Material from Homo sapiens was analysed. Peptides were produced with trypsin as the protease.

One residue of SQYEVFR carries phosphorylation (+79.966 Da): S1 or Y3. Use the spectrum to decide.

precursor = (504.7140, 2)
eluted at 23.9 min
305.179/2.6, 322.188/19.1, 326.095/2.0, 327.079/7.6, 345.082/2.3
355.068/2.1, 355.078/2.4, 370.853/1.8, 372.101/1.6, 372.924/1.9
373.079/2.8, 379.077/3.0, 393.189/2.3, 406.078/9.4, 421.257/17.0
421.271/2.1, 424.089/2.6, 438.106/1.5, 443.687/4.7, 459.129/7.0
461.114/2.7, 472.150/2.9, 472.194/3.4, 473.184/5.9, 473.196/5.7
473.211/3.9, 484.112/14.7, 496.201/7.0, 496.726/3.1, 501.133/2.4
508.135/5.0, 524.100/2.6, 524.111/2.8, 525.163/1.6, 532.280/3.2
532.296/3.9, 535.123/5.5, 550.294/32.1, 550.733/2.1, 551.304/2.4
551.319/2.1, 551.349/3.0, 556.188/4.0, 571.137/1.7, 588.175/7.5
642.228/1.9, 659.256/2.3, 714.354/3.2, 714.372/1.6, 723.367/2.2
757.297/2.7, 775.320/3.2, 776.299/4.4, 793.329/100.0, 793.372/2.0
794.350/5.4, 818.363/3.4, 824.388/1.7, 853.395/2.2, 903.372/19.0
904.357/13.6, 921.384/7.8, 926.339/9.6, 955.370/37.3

Y3 accounts for y5+ at 793.329 and y6+ at 921.384, which S1 cannot do. Y3 bears the modification, and the peptide is SQY[Phospho]EVFR.

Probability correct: 99%
Labelled peaks: y5+ (793.329) | y4+ (550.294) | y2+ (322.188) | y6-H2O+ (903.372) | y3+ (421.257) | y6-NH3+ (904.357) | y6+ (921.384) | b4+ (588.175) | b3+ (459.129) | prec-NH3++ (496.201) | y5-NH3+ (776.299) | y5-H2O+ (775.320) | int. Y[Phospho]EV (472.150) | int. Y[Phospho]E (373.079) | int. Y[Phospho]E-H2O (355.068)